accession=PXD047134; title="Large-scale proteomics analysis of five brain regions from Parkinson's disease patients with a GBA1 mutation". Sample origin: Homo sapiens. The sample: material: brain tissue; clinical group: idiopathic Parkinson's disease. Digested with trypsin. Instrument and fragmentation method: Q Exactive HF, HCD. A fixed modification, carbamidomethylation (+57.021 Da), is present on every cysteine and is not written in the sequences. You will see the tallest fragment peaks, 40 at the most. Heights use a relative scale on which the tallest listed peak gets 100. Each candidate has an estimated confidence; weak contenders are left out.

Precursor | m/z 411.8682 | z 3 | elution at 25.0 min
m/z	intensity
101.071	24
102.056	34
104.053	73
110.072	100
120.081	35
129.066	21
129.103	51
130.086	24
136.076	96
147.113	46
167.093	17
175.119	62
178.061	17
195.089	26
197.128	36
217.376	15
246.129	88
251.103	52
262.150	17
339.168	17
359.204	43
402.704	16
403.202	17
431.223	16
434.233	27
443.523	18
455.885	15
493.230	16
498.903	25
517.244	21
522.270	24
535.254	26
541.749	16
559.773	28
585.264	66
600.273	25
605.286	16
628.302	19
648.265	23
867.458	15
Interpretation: GQREEVEQMK
Confidence: fairly high
Mass error: +0.7 ppm
Matched intensity: 24%
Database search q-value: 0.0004
Protein's organism: Homo sapiens
Neutral mass: 1232.583 Da
Residues whose order the peaks leave open: G1-E5, E7-M9
Labelled peaks: 101.071 Imm-Q, 102.056 Imm-E, 104.053 Imm-M, 129.103 y1-H2O, 130.086 y1-NH3, 147.113 y1, 517.244 y4-H2O, 535.254 y4, 600.273 b5